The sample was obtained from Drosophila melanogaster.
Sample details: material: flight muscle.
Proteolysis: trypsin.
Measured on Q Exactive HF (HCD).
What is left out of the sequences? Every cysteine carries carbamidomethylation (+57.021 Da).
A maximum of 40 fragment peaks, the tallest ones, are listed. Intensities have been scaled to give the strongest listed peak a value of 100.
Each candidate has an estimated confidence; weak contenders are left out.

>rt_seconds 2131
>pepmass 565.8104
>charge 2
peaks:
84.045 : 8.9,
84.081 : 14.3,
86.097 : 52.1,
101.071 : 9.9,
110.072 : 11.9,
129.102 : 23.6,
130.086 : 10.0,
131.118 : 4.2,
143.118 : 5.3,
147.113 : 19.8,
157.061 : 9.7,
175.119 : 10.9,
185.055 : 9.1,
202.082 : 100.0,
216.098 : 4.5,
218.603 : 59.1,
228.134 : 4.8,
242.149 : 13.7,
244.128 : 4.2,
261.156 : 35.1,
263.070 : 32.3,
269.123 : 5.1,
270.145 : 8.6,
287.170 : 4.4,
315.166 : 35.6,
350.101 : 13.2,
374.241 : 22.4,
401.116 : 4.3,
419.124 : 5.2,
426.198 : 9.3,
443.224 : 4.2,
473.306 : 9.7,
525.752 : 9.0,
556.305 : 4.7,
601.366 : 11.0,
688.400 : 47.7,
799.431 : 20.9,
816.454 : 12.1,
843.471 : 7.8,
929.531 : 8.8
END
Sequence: SNLQSGAVINK
Assignment confidence: 0.99
Next best: none
Mods: none; Molecular formula: C47H83N15O17; Monoisotopic mass: 1129.6091 Da; Precursor error: -2.6 ppm; Matched intensity: 71%; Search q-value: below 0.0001; Measured neutral mass: 1129.606 Da
Fragment annotation:
84.045 imm. Q-NH3
84.081 imm. K-NH3
86.097 imm. L/I
101.071 imm. Q
129.102 y1-H2O
130.086 y1-NH3
147.113 y1
185.055 b2-NH3
202.082 b2
216.098 int QS
228.134 int NL
242.149 int LQ
244.128 y2-NH3
261.156 y2
287.170 a3
315.166 b3
374.241 y3
426.198 b4-NH3
443.224 b4
473.306 y4
601.366 y6
688.400 y7
799.431 y8-NH3
816.454 y8